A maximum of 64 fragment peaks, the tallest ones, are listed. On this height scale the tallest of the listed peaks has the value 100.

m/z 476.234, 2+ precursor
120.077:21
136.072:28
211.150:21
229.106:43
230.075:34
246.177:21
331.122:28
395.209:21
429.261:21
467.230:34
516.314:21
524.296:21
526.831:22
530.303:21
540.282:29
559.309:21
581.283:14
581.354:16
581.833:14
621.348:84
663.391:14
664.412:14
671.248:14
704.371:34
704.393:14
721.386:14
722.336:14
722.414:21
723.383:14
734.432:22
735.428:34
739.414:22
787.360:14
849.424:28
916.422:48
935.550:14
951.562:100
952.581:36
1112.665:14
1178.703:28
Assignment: DNTPMFVK
Confidence in the match: fairly high, 90%
PTMs: none
Elemental formula: C42H66N10O13S
Theoretical neutral mass: 950.4532 Da
Matched intensity: 28%
Bond coverage: 4 of 7
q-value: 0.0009
Taxon: Escherichia coli
Precursor neutral mass: 950.453 Da
Peak labels:
  246.177 y2
  524.296 y4
  621.348 y5
  230.075 b2
  331.122 b3
  704.371 y6-H2O
  787.360 b7-H2O
  467.230 p-H2O^2+
  120.077 immonium F

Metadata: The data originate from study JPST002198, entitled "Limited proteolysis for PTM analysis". A mycobacterial DNA-binding protein with a long lysine-rich intrinsically disordered region was analysed for post-translational modifications by limited trypsin proteolysis. The native mycobacterial protein was compared with a recombinant version expressed in E. coli, which lacked the lysine methylation. The protein sample was treated with trypsin for digestion. Instrument = TripleTOF 5600.